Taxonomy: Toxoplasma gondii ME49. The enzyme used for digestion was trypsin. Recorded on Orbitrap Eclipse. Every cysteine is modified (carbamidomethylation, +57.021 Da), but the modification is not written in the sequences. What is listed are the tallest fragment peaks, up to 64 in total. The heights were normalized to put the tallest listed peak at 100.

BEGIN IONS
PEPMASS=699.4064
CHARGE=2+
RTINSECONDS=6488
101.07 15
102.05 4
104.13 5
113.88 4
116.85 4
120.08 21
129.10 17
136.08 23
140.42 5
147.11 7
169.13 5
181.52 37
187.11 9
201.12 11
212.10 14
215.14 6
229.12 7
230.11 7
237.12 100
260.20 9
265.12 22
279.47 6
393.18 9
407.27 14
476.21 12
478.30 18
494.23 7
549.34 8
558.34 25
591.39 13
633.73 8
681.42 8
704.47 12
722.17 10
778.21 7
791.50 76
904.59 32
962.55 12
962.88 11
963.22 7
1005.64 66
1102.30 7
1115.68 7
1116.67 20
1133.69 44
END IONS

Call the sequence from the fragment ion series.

From precursor m/z 699.4064 and charge 2+, the neutral mass comes to 1396.798 Da.

y ladder from the C-terminus, baseline water + proton = 19.018:
y1 147.11: +128.09 = K
y2 260.20: +113.09 = L/I
y3 407.27: +147.07 = F
y4 478.30: +71.03 = A
y5 591.39: +113.09 = L/I
y6 704.47: +113.08 = L/I
y7 791.50: +87.03 = S
y8 904.59: +113.09 = L/I
y9 1005.64: +101.05 = T
y10 1133.69: +128.05 = Q
Beyond the last y ion, up to the whole peptide (MH+): 264.12 = tentatively T + Y, order unknown

In the b series, reading runs from the N-terminus and begins at a proton (1.007):
b2 265.12: +264.11 = tentatively T + Y, order unknown
b3 393.18: +128.06 = Q
b4 494.23: +101.05 = T

The steps fix {264.11}QTLSLLAFLK, where a mass stands for residues that they leave open. Leu and Ile weigh the same, so both are written L.

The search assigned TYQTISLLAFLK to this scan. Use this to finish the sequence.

The gap of 264.11 is TY, calculated 264.111.
The peptide's calculated mass is 1396.797 Da.

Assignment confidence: 99%
Interpreted peaks: y1 147.11; y2 260.20; y3 407.27; y4 478.30; y5 591.39; y6 704.47; y7 791.50; y8 904.59; y9 1005.64; y10 1133.69; b2 265.12; b3 393.18; b4 494.23; y1-H2O 129.10; y10-H2O 1115.68; y10-NH3 1116.67; y10-H2O++ 558.34; b4-H2O 476.21; a2 237.12; internal IS 201.12; internal QT-H2O 212.10; internal QT 230.11; immonium Q 101.07; immonium F 120.08; immonium Y 136.08